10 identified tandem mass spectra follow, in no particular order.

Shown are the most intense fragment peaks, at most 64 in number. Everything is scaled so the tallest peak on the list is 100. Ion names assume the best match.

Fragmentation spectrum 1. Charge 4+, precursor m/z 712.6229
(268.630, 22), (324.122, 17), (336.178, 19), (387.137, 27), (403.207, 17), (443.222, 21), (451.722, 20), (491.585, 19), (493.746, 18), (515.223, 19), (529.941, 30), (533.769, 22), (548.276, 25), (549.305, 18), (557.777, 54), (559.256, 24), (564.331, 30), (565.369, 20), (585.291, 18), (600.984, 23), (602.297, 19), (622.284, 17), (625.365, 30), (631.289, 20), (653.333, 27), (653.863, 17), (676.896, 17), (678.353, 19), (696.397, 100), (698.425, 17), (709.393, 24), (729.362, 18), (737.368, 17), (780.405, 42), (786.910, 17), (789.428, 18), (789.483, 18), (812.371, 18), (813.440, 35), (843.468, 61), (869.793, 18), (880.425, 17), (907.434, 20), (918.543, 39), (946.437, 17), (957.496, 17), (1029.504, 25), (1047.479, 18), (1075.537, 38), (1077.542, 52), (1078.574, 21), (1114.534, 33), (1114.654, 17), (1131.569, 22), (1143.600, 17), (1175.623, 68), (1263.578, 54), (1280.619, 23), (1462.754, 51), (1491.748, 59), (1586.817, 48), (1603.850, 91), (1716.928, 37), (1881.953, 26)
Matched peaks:
- 625.365: y5+
- 696.397: y6+ +A
- 843.468: y7+ +F
- 1131.569: y9+ +QC(cam)
- 1280.619: b10+
- 1603.850: b13+ +PLL
- 1716.928: b14+ +I
- 493.746: y8-NH3++
- 1114.534: y9-NH3+
- 557.777: y9-NH3++
- 1263.578: b10-NH3+
- 737.368: b12-NH3++
- 1586.817: b13-NH3+
- 565.369: internal PLLIQ
Peptide call: WSTIDRWPTHPLLIQC(cam)FADHILK
ID confidence: probable, 90%
Modified residues: carbamidomethylation on C16; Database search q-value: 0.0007; Taxon: Mus musculus

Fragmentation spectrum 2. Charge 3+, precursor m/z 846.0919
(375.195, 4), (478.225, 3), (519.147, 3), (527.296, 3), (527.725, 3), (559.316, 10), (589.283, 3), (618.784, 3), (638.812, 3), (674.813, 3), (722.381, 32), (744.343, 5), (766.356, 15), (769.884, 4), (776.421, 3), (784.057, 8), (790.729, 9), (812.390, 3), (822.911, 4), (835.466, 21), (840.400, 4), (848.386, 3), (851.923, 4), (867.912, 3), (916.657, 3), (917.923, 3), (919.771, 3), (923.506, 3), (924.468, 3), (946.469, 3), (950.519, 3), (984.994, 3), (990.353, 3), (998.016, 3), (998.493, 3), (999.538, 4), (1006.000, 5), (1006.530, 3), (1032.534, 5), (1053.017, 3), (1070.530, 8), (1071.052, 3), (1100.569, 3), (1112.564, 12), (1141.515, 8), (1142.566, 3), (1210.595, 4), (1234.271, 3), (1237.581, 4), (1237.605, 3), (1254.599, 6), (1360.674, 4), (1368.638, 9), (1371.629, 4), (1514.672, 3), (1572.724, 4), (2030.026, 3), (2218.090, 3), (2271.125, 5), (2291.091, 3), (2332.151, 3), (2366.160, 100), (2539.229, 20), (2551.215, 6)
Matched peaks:
- 375.195: y3+ +NNK
- 559.316: y5+ +LA
- 722.381: y6+ +Y
- 835.466: y7+ +L
- 1112.564: y9+ +NY
- 1006.000: y17++
- 1070.530: y18++ +E
- 2366.160: y20+ +PE
- 744.343: b7+
- 769.884: b14++
- 840.400: precursor-NH3+++
- 478.225: internal SLNY
Peptide call: GLPEEAFEHLTSLNYLYLANNK
ID confidence: probable, 90%
Modified residues: none; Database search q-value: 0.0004; Taxon: Mus musculus

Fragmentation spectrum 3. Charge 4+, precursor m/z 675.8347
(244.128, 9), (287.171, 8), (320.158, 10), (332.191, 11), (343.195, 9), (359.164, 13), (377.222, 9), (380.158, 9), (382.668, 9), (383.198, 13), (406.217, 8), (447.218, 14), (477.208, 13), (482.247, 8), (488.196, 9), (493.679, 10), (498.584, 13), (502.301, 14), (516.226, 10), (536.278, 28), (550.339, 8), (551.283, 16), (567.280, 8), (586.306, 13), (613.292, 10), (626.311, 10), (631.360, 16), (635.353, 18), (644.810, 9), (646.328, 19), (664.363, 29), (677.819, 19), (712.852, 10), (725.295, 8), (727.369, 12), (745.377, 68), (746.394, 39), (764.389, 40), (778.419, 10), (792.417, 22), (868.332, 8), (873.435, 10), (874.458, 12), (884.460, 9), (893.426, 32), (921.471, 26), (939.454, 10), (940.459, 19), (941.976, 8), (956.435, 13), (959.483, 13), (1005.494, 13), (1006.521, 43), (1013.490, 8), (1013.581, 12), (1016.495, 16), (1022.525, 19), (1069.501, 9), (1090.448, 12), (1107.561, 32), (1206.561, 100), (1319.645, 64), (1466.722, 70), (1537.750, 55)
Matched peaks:
- 332.191: y3+ +NAK
- 502.301: y5+ +GI
- 287.171: y6++ +A
- 745.377: y8+ +DG
- 959.483: y10+ +DV
- 1016.495: y11+ +G
- 613.292: y24++++
- 1206.561: b11+
- 1319.645: b12+ +L
- 1466.722: b13+ +F
- 1537.750: b14+ +A
- 727.369: y8-H2O+
Peptide call: HLVGGERDPMNLFAFGDVDGAGINAK
ID confidence: probable, 90%
Modified residues: none; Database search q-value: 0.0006; Taxon: Mus musculus

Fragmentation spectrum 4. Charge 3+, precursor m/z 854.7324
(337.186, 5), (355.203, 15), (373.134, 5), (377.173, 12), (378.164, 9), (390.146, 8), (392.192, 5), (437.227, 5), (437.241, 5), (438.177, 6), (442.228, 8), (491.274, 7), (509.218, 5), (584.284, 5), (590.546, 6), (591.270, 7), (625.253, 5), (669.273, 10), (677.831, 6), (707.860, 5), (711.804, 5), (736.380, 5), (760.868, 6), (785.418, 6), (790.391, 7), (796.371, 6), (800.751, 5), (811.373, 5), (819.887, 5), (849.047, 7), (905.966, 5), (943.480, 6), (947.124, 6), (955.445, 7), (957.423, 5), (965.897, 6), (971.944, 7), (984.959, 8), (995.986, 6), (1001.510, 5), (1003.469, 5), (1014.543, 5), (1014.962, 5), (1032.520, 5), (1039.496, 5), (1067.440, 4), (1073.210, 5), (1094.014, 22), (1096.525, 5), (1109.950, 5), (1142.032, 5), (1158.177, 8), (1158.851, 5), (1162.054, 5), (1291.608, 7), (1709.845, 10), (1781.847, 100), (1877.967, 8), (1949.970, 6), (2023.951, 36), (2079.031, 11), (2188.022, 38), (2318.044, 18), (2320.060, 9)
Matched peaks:
- 355.203: y3+ +HAK
- 943.480: y9+
- 1781.847: y17+
- 955.445: y19++ +GA
- 2023.951: y21+ +GG
- 1094.014: y22++ +Y
- 2318.044: y23+ +M
- 1003.469: y21-H2O++
- 957.423: b10-H2O+
- 849.047: precursor-NH3+++
Peptide call: IMMYGGGAPPSSAFHDSVDSISHAK
ID confidence: probable, 90%
Modified residues: none; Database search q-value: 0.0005; Taxon: Mus musculus

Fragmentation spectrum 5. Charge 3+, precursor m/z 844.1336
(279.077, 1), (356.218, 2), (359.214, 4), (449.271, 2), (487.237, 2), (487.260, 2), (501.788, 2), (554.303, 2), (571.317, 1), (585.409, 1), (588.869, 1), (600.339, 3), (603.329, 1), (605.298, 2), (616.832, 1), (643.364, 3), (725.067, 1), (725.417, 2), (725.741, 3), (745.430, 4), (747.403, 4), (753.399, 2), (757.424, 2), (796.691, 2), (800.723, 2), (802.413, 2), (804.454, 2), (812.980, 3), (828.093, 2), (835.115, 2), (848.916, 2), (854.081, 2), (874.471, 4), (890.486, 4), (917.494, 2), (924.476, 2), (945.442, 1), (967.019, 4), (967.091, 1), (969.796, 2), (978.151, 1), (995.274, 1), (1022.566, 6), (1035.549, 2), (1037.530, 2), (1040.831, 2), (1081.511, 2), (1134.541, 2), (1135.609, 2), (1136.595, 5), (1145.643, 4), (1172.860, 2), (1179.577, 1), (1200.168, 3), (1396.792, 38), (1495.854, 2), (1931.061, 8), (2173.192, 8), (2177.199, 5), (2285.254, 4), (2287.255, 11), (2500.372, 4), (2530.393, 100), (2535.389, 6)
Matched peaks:
- 585.409: y5+
- 745.430: y6+ +C(cam)
- 874.471: y7+ +E
- 501.788: y8++ +K
- 1396.792: y12+
- 1495.854: y13+ +V
- 1931.061: y16+ +FC(cam)K
- 1022.566: y17++ +L
- 2173.192: y18+ +E
- 725.067: y18+++
- 1200.168: y20++ +LL
- 487.260: b4+
- 600.339: b5+ +L
- 747.403: b6+ +F
- 1035.549: b8+ +C(cam)K
- 2530.393: precursor+
- 356.218: internal LLE
Peptide call: MLLELFC(cam)KVPPLSKEC(cam)LIALR
ID confidence: secure, 99%
Modified residues: carbamidomethylation on C7 and carbamidomethylation on C16; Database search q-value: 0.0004; Taxon: Mus musculus

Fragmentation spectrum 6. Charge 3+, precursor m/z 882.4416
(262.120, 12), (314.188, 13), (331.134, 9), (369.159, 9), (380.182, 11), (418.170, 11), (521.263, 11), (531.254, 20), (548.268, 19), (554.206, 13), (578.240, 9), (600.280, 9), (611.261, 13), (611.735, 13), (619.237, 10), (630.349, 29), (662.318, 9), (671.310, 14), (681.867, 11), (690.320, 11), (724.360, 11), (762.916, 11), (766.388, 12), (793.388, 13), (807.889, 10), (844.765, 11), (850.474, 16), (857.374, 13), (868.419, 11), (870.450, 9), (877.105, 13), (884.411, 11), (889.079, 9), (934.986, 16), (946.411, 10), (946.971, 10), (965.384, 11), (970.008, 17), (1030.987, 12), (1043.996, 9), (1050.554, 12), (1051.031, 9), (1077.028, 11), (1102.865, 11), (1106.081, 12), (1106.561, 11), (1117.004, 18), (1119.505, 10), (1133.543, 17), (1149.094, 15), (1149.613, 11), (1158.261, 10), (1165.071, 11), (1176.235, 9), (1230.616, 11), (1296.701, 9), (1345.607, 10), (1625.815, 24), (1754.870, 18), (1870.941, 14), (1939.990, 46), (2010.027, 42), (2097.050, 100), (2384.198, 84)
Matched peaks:
- 630.349: y6+
- 1625.815: y16+
- 1754.870: y17+ +E
- 970.008: y19++ +AL
- 2010.027: y20+ +A
- 2097.050: y21+ +S
- 262.120: b2+ +NF
- 1149.094: b23++
- 2384.198: b24+ +S
- 331.134: b3-H2O+
- 418.170: b4-H2O+
- 531.254: b5-H2O+
- 690.320: b7-NH3+
Peptide call: NFSSISAALEDSQSALSAHVPALSSR
ID confidence: probable, 90%
Modified residues: none; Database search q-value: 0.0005; Taxon: Mus musculus

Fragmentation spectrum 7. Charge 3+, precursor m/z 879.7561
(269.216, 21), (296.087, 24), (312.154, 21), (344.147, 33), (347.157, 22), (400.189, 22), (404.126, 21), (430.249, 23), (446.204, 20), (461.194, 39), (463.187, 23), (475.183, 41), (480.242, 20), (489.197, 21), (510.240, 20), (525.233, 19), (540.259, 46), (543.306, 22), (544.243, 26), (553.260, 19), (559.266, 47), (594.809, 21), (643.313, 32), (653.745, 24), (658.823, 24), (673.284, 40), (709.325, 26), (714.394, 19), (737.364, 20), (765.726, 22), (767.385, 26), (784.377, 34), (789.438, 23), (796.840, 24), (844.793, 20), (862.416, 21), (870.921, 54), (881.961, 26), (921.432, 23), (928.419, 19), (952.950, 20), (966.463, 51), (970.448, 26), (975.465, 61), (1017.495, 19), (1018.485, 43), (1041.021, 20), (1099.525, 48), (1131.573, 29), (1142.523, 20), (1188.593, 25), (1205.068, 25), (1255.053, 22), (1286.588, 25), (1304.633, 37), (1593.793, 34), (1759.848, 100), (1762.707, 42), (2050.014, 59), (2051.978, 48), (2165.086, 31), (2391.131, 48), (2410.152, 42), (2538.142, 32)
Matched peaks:
- 1099.525: y9+
- 2050.014: y17+
- 1205.068: y20++ +DML
- 2538.142: y21+ +E
- 344.147: b3+ +VED
- 475.183: b4+ +M
- 737.364: y12-H2O++
- 966.463: y16-NH3++
- 2391.131: y20-H2O+
- 784.377: b7-H2O+
Peptide call: VEDMLTLNETYTKEC(cam)ADILNHK
ID confidence: probable, 90%
Modified residues: carbamidomethylation on C15; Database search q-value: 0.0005; Taxon: Mus musculus

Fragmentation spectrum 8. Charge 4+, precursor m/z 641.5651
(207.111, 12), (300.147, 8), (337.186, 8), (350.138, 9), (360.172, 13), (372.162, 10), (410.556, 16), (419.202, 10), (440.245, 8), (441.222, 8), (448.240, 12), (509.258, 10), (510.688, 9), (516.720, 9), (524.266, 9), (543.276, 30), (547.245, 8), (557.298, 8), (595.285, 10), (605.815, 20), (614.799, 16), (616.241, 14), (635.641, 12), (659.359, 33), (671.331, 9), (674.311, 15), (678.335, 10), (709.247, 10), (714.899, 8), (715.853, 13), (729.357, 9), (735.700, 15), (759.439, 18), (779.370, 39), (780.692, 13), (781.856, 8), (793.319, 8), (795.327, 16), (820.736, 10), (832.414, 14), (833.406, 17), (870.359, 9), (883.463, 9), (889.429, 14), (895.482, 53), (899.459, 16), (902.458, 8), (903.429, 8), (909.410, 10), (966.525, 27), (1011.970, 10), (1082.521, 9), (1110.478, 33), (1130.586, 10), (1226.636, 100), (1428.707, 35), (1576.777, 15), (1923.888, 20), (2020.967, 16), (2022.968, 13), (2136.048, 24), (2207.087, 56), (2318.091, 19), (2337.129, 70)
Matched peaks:
- 659.359: y5+
- 895.482: y7+ +HV
- 448.240: y7++
- 966.525: y8+ +A
- 1226.636: y10+ +PY
- 671.331: y11++ +D
- 1428.707: y12+ +S
- 889.429: y15++ +DSF
- 2020.967: y17+ +DK
- 674.311: y17+++
- 735.700: y19+++ +AL
- 779.370: y20+++ +M
- 903.429: b16++
- 635.641: b17+++ +V
- 2318.091: y20-H2O+
- 372.162: internal YAH
Peptide call: NLMALDKDSFSDPYAHVSFLHR
ID confidence: secure, 99%
Modified residues: none; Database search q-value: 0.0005; Taxon: Mus musculus

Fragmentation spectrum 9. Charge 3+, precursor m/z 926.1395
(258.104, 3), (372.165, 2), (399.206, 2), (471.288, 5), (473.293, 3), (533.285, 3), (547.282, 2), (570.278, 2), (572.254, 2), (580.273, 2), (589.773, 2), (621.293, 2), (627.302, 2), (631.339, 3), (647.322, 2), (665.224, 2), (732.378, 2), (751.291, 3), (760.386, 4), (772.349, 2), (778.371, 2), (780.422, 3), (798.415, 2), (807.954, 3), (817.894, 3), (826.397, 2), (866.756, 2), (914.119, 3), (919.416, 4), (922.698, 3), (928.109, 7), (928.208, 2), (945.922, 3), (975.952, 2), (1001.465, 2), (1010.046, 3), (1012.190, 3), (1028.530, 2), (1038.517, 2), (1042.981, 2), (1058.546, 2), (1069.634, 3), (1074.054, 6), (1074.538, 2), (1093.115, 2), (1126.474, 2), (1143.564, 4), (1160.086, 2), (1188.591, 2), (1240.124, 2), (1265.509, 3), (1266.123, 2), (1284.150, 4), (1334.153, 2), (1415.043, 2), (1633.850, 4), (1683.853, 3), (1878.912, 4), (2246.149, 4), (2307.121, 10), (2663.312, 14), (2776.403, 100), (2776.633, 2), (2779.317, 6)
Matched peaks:
- 471.288: y4+
- 1028.530: y9+
- 1143.564: y10+ +D
- 1683.853: y15+
- 1240.124: y22++
- 2663.312: y24+ +PS
- 631.339: b6+
- 760.386: b7+ +E
- 547.282: b10++ +PVH
- 1633.850: b15+
- 1266.123: b23++
- 2776.403: precursor+
Peptide call: LPSSFVEPVHSEPVKDEDALEPQVK
ID confidence: probable, 90%
Modified residues: none; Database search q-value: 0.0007; Taxon: Mus musculus

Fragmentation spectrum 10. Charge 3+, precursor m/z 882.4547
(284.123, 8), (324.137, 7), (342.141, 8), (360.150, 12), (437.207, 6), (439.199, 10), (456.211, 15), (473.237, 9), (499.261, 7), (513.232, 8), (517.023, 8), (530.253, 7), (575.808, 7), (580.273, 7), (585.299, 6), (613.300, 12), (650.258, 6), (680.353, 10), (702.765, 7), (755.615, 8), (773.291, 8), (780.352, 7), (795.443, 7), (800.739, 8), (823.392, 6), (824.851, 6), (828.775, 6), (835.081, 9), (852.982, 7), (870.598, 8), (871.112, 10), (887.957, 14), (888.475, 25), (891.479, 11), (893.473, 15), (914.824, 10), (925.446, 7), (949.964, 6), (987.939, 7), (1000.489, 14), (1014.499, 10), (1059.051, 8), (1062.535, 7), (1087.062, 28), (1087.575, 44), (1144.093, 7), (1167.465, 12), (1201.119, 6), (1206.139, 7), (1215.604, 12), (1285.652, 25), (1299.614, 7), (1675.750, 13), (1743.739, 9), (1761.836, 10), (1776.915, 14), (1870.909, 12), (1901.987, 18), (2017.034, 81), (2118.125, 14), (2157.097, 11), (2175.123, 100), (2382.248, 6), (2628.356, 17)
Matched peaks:
- 891.479: y8+
- 1285.652: y12+
- 887.957: y17++
- 2017.034: y19+ +NQ
- 1087.062: y21++ +GV
- 360.150: b4+
- 473.237: b5+ +L
- 530.253: b6+ +G
- 1000.489: y19-NH3++
- 2382.248: y23-H2O+
- 342.141: b4-H2O+
- 456.211: b5-NH3+
- 513.232: b6-NH3+
- 925.446: b10-NH3+
- 284.123: internal PDA
Peptide call: GSTNLGVNQAGFTLHSAVYAARPDAK
ID confidence: probable, 90%
Modified residues: none; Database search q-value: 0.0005; Taxon: Mus musculus

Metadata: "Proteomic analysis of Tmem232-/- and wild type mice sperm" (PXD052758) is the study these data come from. The sample was obtained from Mus musculus. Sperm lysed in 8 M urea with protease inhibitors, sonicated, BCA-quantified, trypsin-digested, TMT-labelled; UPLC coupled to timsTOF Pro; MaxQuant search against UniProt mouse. Digestion enzyme: trypsin. Tandem mass spectra were obtained on timsTOF Pro. Charge deconvolution was applied to those fragments whose charge was readable.